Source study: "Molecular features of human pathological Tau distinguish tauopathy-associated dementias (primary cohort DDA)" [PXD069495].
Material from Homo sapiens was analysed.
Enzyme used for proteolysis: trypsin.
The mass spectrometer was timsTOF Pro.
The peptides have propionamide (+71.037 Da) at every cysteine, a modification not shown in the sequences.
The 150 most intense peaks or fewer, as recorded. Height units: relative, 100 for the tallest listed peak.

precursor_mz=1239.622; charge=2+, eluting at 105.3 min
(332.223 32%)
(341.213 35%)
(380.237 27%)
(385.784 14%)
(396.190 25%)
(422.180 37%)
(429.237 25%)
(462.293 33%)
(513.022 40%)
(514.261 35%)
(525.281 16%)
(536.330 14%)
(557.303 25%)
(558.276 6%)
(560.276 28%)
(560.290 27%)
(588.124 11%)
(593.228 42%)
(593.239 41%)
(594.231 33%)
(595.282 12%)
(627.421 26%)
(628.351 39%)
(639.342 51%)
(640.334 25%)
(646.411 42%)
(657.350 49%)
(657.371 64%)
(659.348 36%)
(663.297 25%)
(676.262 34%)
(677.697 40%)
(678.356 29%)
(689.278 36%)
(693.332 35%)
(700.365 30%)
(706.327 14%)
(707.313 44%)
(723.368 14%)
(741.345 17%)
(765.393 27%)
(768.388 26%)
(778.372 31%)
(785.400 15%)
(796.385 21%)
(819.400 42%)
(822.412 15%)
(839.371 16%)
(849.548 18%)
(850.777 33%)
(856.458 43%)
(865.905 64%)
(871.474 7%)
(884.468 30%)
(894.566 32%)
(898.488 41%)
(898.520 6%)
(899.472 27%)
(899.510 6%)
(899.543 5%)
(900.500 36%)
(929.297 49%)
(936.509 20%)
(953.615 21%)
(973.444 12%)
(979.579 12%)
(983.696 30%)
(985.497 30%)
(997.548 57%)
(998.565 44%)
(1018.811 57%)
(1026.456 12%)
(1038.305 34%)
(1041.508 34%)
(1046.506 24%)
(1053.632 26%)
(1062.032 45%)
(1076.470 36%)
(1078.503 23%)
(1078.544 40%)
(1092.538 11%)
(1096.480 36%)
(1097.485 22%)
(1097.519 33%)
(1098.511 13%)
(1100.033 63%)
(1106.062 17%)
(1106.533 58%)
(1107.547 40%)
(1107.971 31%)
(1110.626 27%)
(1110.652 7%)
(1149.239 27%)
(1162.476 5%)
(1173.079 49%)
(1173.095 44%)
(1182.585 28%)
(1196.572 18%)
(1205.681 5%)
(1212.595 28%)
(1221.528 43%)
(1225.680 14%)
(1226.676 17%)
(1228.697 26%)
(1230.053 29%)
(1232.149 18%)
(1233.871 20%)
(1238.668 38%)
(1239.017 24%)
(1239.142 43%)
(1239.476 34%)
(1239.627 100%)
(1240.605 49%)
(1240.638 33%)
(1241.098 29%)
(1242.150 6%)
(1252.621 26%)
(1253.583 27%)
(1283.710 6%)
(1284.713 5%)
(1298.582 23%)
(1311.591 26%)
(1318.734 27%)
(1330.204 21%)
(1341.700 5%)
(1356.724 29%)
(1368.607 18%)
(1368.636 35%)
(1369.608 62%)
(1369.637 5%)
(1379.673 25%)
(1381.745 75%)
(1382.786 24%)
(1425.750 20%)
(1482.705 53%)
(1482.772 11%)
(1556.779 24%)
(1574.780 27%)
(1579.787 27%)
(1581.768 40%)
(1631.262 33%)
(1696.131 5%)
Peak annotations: y4 (593.24); y5 (706.33); y6 (819.40); y9 (1196.57); y10 (1253.58); y11 (1368.61); y12++ (741.35); b5 (558.28); b6 (657.35); b7 (785.40); b8 (898.49); b9 (997.55); b10 (1110.63); b11 (1225.68); b13 (1381.75); y5-NH3 (689.28); b6-H2O (639.34); b7-NH3 (768.39); prec++ (1239.63); b11 isotope (1226.68)
Best candidate: SEVELVQLVIDGVN(+0.98)YLIDCER
Confidence: 20%
Runners-up: SEVELVQLVIDGVNYLIDCER(+0.98) (5%)
Too few site-determining ions to place the modification firmly.